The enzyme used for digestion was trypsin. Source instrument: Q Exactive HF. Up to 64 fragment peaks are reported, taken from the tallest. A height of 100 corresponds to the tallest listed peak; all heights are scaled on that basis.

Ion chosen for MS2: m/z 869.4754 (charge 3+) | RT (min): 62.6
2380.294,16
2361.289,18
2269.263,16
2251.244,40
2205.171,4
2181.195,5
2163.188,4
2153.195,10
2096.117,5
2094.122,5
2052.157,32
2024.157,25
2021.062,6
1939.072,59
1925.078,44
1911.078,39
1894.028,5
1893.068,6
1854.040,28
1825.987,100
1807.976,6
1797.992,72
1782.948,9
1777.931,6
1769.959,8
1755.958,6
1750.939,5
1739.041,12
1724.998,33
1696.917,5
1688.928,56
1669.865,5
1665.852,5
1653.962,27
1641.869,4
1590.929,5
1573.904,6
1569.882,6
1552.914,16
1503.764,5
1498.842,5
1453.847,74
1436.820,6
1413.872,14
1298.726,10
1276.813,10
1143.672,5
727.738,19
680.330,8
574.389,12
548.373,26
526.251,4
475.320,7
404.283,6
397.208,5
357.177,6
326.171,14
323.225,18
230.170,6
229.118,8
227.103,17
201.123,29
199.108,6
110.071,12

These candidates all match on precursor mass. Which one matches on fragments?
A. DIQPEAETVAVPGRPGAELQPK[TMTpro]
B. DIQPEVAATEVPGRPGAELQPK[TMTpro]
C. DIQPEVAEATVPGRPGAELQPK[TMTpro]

Best fit: C

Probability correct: 99%
Matched peaks:
a2	201.12
b2	229.12
PEV internal	326.17
b3	357.18
PEVA internal	397.21
PEVAE internal	526.25
y2	548.37
y8	1143.67
y11-NH3	1436.82
y11	1453.85
y12	1552.91
y13	1653.96
y14	1725.00
y15	1854.04
y16	1925.08
y17	2024.16
y18	2153.20
y20-NH3	2361.29